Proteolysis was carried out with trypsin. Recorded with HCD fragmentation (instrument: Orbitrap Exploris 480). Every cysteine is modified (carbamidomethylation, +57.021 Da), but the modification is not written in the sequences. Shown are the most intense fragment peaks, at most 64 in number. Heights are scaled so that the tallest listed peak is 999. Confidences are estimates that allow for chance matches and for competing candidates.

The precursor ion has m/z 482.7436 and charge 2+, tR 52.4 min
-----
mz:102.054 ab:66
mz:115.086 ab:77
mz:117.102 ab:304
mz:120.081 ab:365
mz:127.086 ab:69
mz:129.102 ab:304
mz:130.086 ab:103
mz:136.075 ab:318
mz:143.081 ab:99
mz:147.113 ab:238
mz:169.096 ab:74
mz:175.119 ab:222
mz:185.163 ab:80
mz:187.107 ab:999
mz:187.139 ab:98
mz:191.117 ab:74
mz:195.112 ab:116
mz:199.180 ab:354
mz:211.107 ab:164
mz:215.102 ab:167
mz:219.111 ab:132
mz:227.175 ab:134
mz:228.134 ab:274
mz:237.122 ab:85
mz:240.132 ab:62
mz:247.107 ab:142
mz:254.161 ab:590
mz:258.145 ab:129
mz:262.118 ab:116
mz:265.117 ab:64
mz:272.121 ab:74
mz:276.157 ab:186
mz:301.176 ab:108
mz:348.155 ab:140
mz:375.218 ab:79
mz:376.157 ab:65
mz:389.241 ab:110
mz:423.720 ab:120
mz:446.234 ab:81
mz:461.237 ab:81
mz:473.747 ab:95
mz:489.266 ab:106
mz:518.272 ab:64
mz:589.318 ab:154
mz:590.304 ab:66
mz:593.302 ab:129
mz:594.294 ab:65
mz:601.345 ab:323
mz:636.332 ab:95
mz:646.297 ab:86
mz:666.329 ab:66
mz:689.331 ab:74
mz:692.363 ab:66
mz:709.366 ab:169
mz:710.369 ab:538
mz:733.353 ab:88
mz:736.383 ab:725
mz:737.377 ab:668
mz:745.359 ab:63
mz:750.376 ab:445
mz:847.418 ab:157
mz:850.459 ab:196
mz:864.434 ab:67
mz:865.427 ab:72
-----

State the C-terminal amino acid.
Lysine (K)

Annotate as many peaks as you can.
147.113 y1 +K; 276.157 y2 +E; 375.218 y3 +V; 489.266 y4 +N; 636.332 y5 +F; 750.376 y6 +N; 215.102 b2 +DV; 689.331 b6; 129.102 y1-H2O; 130.086 y1-NH3; 258.145 y2-H2O; 733.353 y6-NH3; 187.107 a2; 102.054 immonium E; 120.081 immonium F

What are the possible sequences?
* DVNFNVEK - probable

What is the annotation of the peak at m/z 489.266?
The peak at m/z 489.266 belongs to y4, i.e. the last 4 residues (NVEK), charge 1+.